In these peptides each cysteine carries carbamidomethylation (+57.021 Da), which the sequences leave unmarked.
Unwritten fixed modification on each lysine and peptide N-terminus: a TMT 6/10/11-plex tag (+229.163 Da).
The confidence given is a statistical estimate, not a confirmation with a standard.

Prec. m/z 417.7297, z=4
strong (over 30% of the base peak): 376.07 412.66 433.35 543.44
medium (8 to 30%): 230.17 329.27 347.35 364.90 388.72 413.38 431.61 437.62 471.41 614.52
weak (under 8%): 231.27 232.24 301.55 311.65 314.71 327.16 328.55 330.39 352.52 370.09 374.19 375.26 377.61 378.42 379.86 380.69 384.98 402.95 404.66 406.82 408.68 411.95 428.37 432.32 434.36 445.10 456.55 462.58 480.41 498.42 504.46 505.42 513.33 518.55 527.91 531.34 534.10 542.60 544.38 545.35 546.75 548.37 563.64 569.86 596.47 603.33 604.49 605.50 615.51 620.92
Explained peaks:
* 329.27 = b1
* 413.38 = precursor-H2O++++
* 428.37 = b2
* 433.35 = y2
* 434.36 = y2 M+1
* 471.41 = y7++
* 543.44 = b3
* 544.38 = b3 M+1
* 614.52 = b4
* 615.51 = b4 M+1
Candidate: VVDALGNAIDGK, carrying a calcium ion in place of two protons (+37.947 Da) at an undetermined site (strong)
Source protein: ATP synthase F(1) complex subunit alpha, mitochondrial (Atp5f1a, Q03265) | Location: 150-161 | Taxon: Mus musculus

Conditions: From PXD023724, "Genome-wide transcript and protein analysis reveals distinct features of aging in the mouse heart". The sample under study is from Mus musculus. Whole hearts lysed in SDS buffer, reduced/alkylated, methanol/chloroform precipitated, Lys-C/trypsin digested, TMT 10-plex labelled, basic reversed-phase fractionated into 24 fractions, LC-MS/MS on Orbitrap Fusion. Sample details: strain: Diversity Outbred; material: heart; mixed in run: 10 mice of ages 6, 12 and 18 months, both sexes. Protein cleavage by trypsin. Spectra from Orbitrap Fusion, fragmentation method CID. Low-resolution MS/MS; allow 0.5 m/z on fragment masses.